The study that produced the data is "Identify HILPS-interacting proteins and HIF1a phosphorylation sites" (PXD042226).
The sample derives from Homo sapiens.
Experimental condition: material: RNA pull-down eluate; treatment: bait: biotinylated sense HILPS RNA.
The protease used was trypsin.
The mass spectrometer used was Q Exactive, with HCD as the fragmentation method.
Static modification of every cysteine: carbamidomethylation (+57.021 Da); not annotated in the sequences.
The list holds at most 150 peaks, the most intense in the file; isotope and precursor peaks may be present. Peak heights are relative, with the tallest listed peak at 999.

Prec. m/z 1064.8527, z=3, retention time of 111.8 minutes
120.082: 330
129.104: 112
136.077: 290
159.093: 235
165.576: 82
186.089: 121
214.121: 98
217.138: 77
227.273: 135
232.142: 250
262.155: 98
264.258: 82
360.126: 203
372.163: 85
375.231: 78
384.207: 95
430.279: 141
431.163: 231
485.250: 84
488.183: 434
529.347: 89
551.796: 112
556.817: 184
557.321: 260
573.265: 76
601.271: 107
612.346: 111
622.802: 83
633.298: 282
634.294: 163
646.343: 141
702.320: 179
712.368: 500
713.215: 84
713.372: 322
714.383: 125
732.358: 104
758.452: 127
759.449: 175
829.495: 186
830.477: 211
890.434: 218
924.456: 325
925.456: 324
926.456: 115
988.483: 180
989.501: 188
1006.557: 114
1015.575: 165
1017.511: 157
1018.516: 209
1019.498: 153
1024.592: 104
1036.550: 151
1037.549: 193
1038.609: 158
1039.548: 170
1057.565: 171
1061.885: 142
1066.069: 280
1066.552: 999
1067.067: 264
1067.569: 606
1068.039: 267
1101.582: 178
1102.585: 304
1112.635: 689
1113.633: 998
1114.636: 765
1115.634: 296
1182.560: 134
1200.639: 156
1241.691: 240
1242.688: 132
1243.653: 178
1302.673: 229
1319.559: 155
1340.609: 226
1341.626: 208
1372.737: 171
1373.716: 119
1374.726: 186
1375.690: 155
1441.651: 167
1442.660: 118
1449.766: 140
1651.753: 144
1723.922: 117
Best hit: GQWLSGFFDYGSFSEIMQPWAQTVVVGR
P(correct): 0.90
Modifications: none; Elemental formula: C149H210N36O41S; Theoretical neutral mass: 3191.5175 Da; Share of listed intensity explained: 16%; Bonds covered: 10 of 27; Source protein: Acetyl-CoA carboxylase 1 (ACACA, Q13085); Location: 1948-1975; Taxon: Homo sapiens; Stretches of unproven order: G1-Q2, S5-Q18, Q22-T23, G27-R28
Explained peaks: 232.142 is y2, 430.279 is y4, 529.347 is y5, 758.452 is y7, 829.495 is y8, 1015.575 is y9, 1112.635 is y10, 556.817 is y10^2, 186.089 is b2, 372.163 is b3, 485.250 is b4, 120.082 is Imm-F, 136.077 is Imm-Y, 159.093 is Imm-W